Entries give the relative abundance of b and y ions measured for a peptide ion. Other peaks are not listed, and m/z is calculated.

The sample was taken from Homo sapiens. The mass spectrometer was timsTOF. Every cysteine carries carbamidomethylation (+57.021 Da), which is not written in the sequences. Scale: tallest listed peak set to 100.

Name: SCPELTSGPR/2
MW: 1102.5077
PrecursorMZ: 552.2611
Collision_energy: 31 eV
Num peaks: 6
248.070 36 b2
474.165 27 b4
517.273 38 y5
630.357 37 y6
759.400 44 y7
856.452 100 y8

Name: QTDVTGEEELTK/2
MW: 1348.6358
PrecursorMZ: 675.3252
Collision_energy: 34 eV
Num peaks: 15
248.160 67 y2
345.140 60 b3
361.245 21 y3
444.209 46 b4
490.287 56 y4
545.257 7 b5
619.330 46 y5
731.321 15 b7
748.372 26 y6
805.394 76 y7
906.441 100 y8
1005.510 17 y9
1102.490 79 b10
1120.537 30 y10
1221.584 26 y11

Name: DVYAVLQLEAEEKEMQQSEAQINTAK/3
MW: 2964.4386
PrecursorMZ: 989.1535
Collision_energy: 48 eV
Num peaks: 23
378.166 50 b3
433.241 33 y4
449.203 11 b4
545.280 57 y10(2+)
546.325 22 y5
548.271 35 b5
661.356 17 b6
674.383 30 y6
745.420 100 y7
789.414 28 b7
902.498 24 b8
961.495 19 y9
967.960 21 y17(2+)
1032.481 41 y18(2+)
1089.553 33 y10
1102.578 16 b10
1153.052 29 y20(2+)
1209.594 11 y21(2+)
1210.568 25 b21(2+)
1217.612 13 y11
1294.647 45 y23(2+)
1348.653 15 y12
1477.695 31 y13